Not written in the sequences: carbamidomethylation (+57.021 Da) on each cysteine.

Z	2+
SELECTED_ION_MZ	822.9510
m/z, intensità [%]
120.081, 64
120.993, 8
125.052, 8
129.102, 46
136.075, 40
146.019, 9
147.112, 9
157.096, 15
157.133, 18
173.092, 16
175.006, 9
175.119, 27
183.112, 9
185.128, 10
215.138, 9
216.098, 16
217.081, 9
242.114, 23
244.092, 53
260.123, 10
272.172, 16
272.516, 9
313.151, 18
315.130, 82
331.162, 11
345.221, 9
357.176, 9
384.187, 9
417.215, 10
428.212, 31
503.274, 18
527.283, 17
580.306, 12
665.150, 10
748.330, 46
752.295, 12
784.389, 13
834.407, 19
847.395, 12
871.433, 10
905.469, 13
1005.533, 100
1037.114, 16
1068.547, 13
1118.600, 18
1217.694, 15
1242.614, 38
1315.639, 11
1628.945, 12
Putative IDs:
#1 NEAIVIPTQVNYVGK 0.99
Chemical formula: C74H121N19O23
Mass error: -0.5 ppm
Intensity explained: 47%
Bond coverage: 7 of 14
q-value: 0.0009
Precursor neutral mass: 1643.887 Da
Fragment annotation: 147.112: y1 +K, 580.306: y5, 1005.533: y9, 503.274: y9^2, 1217.694: y11 +VI, 244.092: b2 +NE, 315.130: b3 +A, 428.212: b4 +I, 527.283: b5 +V, 129.102: y1-H2O, 216.098: a2, 157.096: internal VG, 157.133: internal AI-CO, 185.128: internal AI, 136.075: Y immonium

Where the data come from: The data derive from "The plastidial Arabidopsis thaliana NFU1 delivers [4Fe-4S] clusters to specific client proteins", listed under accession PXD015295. The sample analysed here came from Arabidopsis thaliana. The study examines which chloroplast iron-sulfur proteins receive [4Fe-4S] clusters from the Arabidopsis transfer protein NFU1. Conditions of this sample: material: seedlings; time: 14 days; extract: anti-GFP co-immunoprecipitate. Proteolysis: trypsin. Spectra were acquired on Q Exactive. Fragment peaks have been charge-reduced to 1+ wherever their charge could be determined.